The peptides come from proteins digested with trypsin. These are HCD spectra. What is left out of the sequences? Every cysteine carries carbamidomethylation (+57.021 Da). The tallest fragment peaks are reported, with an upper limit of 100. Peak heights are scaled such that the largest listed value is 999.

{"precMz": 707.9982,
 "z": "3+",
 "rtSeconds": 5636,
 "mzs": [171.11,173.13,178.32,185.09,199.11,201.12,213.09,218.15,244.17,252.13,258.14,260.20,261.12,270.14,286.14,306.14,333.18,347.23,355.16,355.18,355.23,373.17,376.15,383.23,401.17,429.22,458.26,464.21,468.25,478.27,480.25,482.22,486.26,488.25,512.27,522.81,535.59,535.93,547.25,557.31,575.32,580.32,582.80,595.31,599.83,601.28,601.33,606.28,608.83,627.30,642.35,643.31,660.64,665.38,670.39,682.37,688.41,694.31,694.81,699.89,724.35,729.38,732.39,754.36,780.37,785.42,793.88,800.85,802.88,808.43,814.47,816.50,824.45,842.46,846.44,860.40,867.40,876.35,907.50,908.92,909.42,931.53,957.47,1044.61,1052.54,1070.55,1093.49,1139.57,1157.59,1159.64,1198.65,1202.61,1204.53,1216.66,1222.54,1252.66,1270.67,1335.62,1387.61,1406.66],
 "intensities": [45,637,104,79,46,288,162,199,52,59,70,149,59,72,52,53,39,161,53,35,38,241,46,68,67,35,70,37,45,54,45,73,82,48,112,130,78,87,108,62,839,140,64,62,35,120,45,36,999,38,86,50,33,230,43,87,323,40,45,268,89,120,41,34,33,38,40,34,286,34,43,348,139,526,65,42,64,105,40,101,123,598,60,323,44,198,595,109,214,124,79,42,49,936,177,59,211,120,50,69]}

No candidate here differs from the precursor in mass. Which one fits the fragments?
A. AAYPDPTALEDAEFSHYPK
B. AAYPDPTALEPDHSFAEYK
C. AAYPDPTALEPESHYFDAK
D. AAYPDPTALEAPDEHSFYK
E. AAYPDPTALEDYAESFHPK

AAYPDPTALEPESHYFDAK, option C. Counting the matched b and y ions gives 11 for A, 10 for B, 16 for C, 10 for D and 11 for E.

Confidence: high, 99%
Labelled peaks: 218.15: y2, 333.18: y3, 480.25: y4, 643.31: y5, 780.37: y6, 867.40: y7, 1093.49: y9, 547.25: y9++, 1222.54: y10, 1335.62: y11, 1406.66: y12, 754.36: y13++, 802.88: y14++, 860.40: y15++, 908.92: y16++, 606.28: y16+++, 660.64: y17+++, 306.14: b3, 201.12: y2-NH3, 1204.53: y10-H2O, 793.88: y14-H2O++, 909.42: y16++ isotope
Probable second peptide in the scan: SLGDLDKLPMSLK (2+), giving 258.14: b3, 260.20: y2, 347.23: y3, 373.17: b4, 478.27: y4, 486.26: b5, 575.32: y5, 601.28: b6, 688.41: y6, 729.38: b7, 816.50: y7, 842.46: b8, 931.53: y8, 1044.61: y9, 1070.55: b10, 1157.59: b11, 1159.64: y10, 1216.66: y11, 1270.67: b12